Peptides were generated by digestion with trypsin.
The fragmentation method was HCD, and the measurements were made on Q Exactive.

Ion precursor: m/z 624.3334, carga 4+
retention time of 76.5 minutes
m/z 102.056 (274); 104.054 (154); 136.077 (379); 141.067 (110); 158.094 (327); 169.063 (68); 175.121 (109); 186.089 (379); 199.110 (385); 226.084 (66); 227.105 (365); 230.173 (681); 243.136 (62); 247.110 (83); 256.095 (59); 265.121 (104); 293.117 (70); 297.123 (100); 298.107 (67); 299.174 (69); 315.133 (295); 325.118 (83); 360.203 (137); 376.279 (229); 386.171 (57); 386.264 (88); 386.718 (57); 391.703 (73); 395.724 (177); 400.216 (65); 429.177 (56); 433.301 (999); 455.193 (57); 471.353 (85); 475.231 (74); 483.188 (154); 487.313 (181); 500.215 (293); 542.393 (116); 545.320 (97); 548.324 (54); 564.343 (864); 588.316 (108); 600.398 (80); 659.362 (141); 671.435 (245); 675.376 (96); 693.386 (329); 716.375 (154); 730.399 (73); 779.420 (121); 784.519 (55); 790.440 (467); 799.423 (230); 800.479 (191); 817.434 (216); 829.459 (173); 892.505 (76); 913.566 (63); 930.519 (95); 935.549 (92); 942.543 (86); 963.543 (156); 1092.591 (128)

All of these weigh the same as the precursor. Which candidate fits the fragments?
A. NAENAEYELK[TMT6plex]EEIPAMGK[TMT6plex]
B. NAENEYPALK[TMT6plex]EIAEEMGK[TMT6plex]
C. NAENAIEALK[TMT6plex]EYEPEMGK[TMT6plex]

NAENAIEALK[TMT6plex]EYEPEMGK[TMT6plex], candidate C. Counting the matched b and y ions gives 7 for A, 7 for B and 10 for C.

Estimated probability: 0.99
Matched peaks:
| m/z | ion |
|---|---|
| 102.056 | imm(E) |
| 104.054 | imm(M) |
| 136.077 | imm(Y) |
| 158.094 | a2 |
| 169.063 | b2-NH3 |
| 186.089 | b2 |
| 199.110 | int(EP-CO) |
| 227.105 | int(EP) |
| 230.173 | intact tag |
| 243.136 | int(IE) |
| 265.121 | int(EY-CO) |
| 293.117 | int(EY) |
| 297.123 | b3-H2O |
| 298.107 | b3-NH3 |
| 299.174 | int(NAI) |
| 315.133 | b3 |
| 376.279 | y1 |
| 386.171 | int(AENA) |
| 386.718 | y5-H2O++ |
| 395.724 | y5++ |
| 429.177 | b4 |
| 433.301 | y2 |
| 471.353 | int(LK[TMT6plex]) |
| 483.188 | b5-NH3 |
| 487.313 | int(K[TMT6plex]E) |
| 500.215 | b5 |
| 542.393 | int(ALK[TMT6plex]) |
| 564.343 | y3 |
| 600.398 | int(LK[TMT6plex]E) |
| 671.435 | int(EALK[TMT6plex]) |
| 675.376 | y4-H2O |
| 693.386 | y4 |
| 779.420 | b12-H2O++ |
| 790.440 | y5 |